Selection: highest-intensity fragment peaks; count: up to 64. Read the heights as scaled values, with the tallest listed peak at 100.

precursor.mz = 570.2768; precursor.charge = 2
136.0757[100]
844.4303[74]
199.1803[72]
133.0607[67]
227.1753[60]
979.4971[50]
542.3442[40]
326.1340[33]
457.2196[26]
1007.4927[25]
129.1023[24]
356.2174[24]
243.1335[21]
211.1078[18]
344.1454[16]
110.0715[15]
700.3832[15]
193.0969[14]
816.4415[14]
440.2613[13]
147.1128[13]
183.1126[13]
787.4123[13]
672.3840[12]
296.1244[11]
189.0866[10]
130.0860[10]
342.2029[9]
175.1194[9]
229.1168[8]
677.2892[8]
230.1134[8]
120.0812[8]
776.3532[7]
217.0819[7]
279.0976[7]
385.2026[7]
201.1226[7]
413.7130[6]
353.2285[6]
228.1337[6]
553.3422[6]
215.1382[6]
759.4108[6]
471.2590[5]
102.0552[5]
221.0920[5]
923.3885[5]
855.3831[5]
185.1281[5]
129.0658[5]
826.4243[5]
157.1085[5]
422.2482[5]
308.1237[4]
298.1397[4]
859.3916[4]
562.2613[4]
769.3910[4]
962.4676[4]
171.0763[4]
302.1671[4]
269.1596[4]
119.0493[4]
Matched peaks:
y1	133.06
immonium Y	136.08
b5^2	269.16
y2-NH3	279.10
y2	296.12
internal YSG	308.12
b3	353.23
b7-H2O^2	385.20
b8-H2O^2	413.71
b4-H2O	422.25
b4	440.26
a6	672.38
b6	700.38
a7	759.41
b7-H2O	769.39
b7	787.41
a8	816.44
b8-H2O	826.42
b8	844.43
a9	979.50
b9	1007.49
Best candidate: RPVSPYSGYN
Estimated probability: 0.99
Elemental formula: C51H74N14O16 | Calculated mass: 1138.5407 Da | Error: -1.5 ppm | Cleavages seen: 7 of 9 | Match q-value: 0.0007 | Organism: Mus musculus | Measured neutral mass: 1138.539 Da

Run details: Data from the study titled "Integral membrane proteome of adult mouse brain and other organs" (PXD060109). Organism of origin: Mus musculus. Sample conditions: genotype: wild type; material: kidney; extract: integral membrane fraction (carbonate-extracted); time: adult. Peptides were generated by digestion with trypsin.